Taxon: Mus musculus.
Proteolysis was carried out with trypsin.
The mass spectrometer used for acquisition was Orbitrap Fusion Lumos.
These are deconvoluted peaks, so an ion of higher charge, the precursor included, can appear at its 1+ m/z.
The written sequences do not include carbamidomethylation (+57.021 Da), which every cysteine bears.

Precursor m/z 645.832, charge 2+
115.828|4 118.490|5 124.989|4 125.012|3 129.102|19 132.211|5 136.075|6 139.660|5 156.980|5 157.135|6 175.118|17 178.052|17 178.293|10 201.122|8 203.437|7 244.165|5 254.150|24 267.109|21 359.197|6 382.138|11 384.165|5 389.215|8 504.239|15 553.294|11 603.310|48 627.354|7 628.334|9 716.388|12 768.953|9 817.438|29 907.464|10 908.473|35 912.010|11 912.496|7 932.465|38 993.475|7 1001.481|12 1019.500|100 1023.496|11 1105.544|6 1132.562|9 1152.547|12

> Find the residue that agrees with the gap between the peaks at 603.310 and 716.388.
The match is leucine or isoleucine (L/I): gap 113.078, residue mass 113.084.

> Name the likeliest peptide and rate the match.
GTISDTIVDVDR (0.99)

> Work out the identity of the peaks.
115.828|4[?] 118.490|5[?] 124.989|4[?] 125.012|3[?] 129.102|19[?] 132.211|5[?] 136.075|6[?] 139.660|5[?] 156.980|5[?] 157.135|6[?] 175.118|17[y1] 178.052|17[?] 178.293|10[?] 201.122|8[int(IS)] 203.437|7[?] 244.165|5[a3] 254.150|24[b3-H2O] 267.109|21[?] 359.197|6[b4] 382.138|11[?] 384.165|5[?] 389.215|8[y3] 504.239|15[y4] 553.294|11[?] 603.310|48[y5] 627.354|7[?] 628.334|9[?] 716.388|12[y6] 768.953|9[?] 817.438|29[y7] 907.464|10[?] 908.473|35[?] 912.010|11[?] 912.496|7[?] 932.465|38[y8] 993.475|7[?] 1001.481|12[y9-H2O] 1019.500|100[y9] 1023.496|11[?] 1105.544|6[?] 1132.562|9[y10] 1152.547|12[?]

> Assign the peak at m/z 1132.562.
Peak at m/z 1132.562, assigned y10: the last 10 residues (ISDTIVDVDR), charge 1+.